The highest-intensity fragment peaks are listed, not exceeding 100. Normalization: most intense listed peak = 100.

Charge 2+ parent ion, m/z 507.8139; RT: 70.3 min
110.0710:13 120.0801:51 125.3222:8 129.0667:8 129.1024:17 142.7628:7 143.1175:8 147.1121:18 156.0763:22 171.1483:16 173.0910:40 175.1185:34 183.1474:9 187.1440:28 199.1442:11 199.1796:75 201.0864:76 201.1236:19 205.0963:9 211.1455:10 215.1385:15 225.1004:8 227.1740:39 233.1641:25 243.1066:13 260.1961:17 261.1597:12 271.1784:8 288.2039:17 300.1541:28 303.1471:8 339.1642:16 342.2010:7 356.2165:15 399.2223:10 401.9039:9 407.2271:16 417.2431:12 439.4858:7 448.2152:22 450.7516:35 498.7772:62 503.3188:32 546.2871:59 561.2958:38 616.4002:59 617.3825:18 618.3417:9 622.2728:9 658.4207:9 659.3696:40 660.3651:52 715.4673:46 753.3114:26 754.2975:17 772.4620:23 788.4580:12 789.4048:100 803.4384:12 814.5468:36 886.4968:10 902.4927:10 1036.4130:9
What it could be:
#1 AEVVLGSVIK (prob. 0.99)
Modified residues: none
Molecular formula: C46H83N11O14
Error: +1.1 ppm
Matched intensity: 23%
Cleavages seen: 6 of 9
Neutral mass: 1013.613 Da
Peak assignments:
- 129.1024: y1-H2O
- 147.1121: y1
- 173.0910: a2
- 201.0864: b2
- 260.1961: y2
- 300.1541: b3
- 399.2223: b4
- 503.3188: y5
- 616.4002: y6
- 715.4673: y7
Likely also present: LLEVLSGER, 2+, precursor 508.29. Ions: y1 175.1185, b2 227.1740, b3 356.2165, y4 448.2152, y5 561.2958, y6 660.3651, y7 789.4048, y8 902.4927

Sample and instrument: Organism: Cricetulus griseus. Experimental condition: strain: CHO-K1 (monoclonal antibody producing); material: cells; medium: SFM-II; treatment: temperature shift to 31 °C. The digestion used trypsin. Mass spectrometer Orbitrap Eclipse, fragmentation HCD.